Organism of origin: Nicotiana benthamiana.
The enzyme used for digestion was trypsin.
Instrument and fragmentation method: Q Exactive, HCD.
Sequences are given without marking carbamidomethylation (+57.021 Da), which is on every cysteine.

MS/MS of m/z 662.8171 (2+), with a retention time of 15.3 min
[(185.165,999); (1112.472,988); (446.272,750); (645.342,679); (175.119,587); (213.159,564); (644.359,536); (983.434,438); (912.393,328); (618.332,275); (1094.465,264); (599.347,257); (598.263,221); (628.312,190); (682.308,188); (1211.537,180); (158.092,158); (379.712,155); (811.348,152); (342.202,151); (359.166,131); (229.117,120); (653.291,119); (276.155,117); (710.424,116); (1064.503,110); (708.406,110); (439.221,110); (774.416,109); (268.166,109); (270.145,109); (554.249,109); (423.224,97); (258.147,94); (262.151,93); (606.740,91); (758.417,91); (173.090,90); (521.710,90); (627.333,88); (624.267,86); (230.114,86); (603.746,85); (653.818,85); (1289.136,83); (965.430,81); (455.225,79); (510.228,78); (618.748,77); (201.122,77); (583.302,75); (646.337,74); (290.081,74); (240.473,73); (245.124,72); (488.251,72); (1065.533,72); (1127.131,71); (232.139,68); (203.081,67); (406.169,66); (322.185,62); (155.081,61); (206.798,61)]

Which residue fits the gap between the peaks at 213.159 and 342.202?
Observed difference: 129.043. Matching residue: glutamate (E). Residue mass: 129.043.

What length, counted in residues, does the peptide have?
11 residues long.

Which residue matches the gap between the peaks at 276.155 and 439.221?
The gap equals 163.066 and corresponds to tyrosine (Y), which has a residue mass of 163.063.

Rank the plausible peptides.
1. IVEATEQDYEK (prob. 0.99)

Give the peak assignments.
155.081 (int. AT-H2O); 173.090 (int. AT); 185.165 (a2); 201.122 (int. VE-CO); 213.159 (b2); 229.117 (int. VE); 258.147 (y2-H2O); 276.155 (y2); 342.202 (b3); 439.221 (y3); 554.249 (y4); 653.818 (prec-H2O^2); 682.308 (y5); 811.348 (y6); 912.393 (y7); 965.430 (y8-H2O); 983.434 (y8); 1094.465 (y9-H2O); 1112.472 (y9); 1211.537 (y10)

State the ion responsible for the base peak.
It is a2 at m/z 185.165: the first 2 residues (IV), charge 1+, minus CO.

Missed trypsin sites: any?
Count: 0.

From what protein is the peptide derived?
RuBisCO large subunit-binding protein subunit beta, chloroplastic-like (LOC104240245, A0A1U7XUK7, Nicotiana sylvestris), residues 411 to 421 (shared; other genes: 1).

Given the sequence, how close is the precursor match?
The error is +0.2 ppm relative to the theoretical m/z of 662.8170.